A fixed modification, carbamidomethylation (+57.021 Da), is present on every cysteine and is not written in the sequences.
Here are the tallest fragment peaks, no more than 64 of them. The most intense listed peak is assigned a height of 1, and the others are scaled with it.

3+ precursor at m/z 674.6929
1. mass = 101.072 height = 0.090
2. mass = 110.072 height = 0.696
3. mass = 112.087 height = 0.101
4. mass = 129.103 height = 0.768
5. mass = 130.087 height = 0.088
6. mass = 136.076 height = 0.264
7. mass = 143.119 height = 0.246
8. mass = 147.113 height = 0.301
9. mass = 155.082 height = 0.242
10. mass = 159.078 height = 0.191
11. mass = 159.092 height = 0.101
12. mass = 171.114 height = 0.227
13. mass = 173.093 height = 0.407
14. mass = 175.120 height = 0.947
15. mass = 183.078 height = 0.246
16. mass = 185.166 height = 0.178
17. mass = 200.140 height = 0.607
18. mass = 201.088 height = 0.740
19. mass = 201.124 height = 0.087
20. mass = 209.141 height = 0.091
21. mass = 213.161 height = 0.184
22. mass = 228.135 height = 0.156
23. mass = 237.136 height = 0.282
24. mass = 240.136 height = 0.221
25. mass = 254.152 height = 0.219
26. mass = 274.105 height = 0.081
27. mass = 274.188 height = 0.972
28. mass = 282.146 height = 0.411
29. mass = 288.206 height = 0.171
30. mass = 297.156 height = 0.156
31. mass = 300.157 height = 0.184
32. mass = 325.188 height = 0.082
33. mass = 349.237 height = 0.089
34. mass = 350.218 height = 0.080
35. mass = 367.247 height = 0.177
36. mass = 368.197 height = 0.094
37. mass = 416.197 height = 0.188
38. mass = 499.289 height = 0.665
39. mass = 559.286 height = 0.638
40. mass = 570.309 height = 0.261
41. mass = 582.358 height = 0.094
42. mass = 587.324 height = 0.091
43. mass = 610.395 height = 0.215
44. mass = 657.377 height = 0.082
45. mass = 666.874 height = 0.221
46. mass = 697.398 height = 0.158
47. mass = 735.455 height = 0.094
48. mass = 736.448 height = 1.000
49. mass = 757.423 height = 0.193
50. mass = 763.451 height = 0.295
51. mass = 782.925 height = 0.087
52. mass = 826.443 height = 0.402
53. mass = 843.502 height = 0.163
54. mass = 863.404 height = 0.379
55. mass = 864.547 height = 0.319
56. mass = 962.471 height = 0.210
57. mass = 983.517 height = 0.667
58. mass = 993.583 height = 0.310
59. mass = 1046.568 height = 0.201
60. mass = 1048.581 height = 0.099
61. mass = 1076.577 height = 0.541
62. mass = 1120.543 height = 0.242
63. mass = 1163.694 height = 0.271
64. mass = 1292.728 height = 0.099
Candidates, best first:
1. EAVASGNTEGLEKPTHLLR	very high, 99%
Formula: C86H144N26O30
Theoretical neutral mass: 2021.0542 Da
Precursor mass error: +1.3 ppm
Matched intensity: 36%
Neutral mass: 2021.057 Da
Order taken from the database: E1-A2, G6-N7, G10-L11, P14-L17
What each peak is:
imm H 110.072
imm R-NH3 112.087
a2 173.093
y1 175.120
b2-H2O 183.078
b2 201.088
b3-H2O 282.146
y2 288.206
b3 300.157
y10 2+ 582.358
y12 2+ 697.398
y6 736.448
y14 2+ 782.925
y15 2+ 826.443
y7 864.547
y8 993.583
y10 1163.694
y11 1292.728

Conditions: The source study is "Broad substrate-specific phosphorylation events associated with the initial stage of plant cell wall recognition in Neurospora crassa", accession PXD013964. The sample was taken from Neurospora crassa. Sample details: strain: FGSC 2489; genotype: wild type; medium: Vogel's salts, pre-grown on 2% sucrose; treatment: D-xylose; dose: 2 mM; time: 2 minute. Digested with trypsin. Recorded on Q Exactive.